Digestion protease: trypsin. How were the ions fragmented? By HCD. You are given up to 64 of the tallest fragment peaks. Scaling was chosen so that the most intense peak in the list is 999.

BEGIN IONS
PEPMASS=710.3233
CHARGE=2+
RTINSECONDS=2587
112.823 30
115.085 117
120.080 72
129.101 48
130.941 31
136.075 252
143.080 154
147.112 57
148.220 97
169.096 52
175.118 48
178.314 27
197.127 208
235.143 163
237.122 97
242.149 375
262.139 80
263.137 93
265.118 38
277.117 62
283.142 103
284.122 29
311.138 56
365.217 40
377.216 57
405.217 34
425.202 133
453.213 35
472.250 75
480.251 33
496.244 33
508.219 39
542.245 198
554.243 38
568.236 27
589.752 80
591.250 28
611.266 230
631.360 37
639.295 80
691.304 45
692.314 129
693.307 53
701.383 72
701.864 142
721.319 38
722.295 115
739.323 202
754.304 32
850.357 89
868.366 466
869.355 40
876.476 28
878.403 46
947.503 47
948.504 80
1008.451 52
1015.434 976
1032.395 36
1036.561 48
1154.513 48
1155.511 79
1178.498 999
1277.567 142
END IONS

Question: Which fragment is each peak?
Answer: y1 at 147.112, y2 at 262.139, y3 at 425.202, y4 at 554.243, y5 at 611.266, y6 at 739.323, y7 at 868.366, y8 at 1015.434, y8^2+ at 508.219, y9 at 1178.498, y9^2+ at 589.752, y10 at 1277.567, b2 at 143.080, b3 at 242.149, y1-18 at 129.101, y6-18 at 721.319, y6-17 at 722.295, y7-18 at 850.357, a2 at 115.085, internal VY-28 at 235.143, internal VY at 263.137, internal FE at 277.117, internal YF-28 at 283.142, internal YF at 311.138, internal YFEQ at 568.236, immonium F at 120.080, immonium Y at 136.075

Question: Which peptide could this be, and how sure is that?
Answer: {"AAVYFEQGEYDK": "firm"}